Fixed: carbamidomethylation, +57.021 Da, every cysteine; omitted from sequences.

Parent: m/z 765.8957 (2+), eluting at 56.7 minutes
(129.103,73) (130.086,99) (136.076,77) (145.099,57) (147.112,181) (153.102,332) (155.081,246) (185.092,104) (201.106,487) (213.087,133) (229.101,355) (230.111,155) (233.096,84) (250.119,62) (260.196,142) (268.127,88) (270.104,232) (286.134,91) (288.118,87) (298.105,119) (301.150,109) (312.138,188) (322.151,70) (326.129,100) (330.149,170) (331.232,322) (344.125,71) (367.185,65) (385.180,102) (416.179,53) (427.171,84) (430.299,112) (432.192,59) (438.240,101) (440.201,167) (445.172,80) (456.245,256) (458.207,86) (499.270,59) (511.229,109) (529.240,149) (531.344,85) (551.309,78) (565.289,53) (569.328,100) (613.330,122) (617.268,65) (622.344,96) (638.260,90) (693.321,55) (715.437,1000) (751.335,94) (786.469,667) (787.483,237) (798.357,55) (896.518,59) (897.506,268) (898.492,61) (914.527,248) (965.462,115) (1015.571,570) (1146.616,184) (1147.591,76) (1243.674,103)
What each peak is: 147.112 = y1 | 260.196 = y2 | 331.232 = y3 | 430.299 = y4 | 531.344 = y5 | 715.437 = y7 | 786.469 = y8 | 914.527 = y9 | 1015.571 = y10 | 1146.616 = y11 | 1243.674 = y12 | 622.344 = y12++ | 288.118 = b3 | 617.268 = b6 | 129.103 = y1-H2O | 130.086 = y1-NH3 | 896.518 = y9-H2O | 897.506 = y9-NH3 | 565.289 = y11-NH3++ | 613.330 = y12-H2O++ | 155.081 = b2-H2O | 270.104 = b3-H2O | 798.357 = b8-H2O | 145.099 = a2 | 185.092 = internal PS | 201.106 = internal PM-CO | 213.087 = internal DP | 229.101 = internal PM | 230.111 = internal TQ | 233.096 = internal MT | 301.150 = internal TQA | 312.138 = internal PMT-H2O | 330.149 = internal PMT | 344.125 = internal DPM | 432.192 = internal MTQA | 445.172 = internal TDPM | 456.245 = internal PSTVA | 458.207 = internal PMTQ | 529.240 = internal PMTQA | 569.328 = internal PSTVAL
Best match: ATDPMTQAPSTVALK [99%]
PTMs: none
Precursor mass error: +0.6 ppm
Share of listed intensity explained: 76%
Cleavages seen: 11 of 14
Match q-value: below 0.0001
Organism: Streptococcus pneumoniae
Stretches of unproven order: A1-D3, P9-S10

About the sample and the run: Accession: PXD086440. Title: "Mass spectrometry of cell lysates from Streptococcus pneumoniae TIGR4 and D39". Species in the dataset: Streptococcus pneumoniae TIGR4 and Streptococcus pneumoniae D39. Experimental condition: strain: D39; genotype: wild type; material: cell lysate; extract: size-exclusion fractions 4-5, >10 kDa, SDS-PAGE band. Protease used: trypsin. Instrument: Q Exactive HF.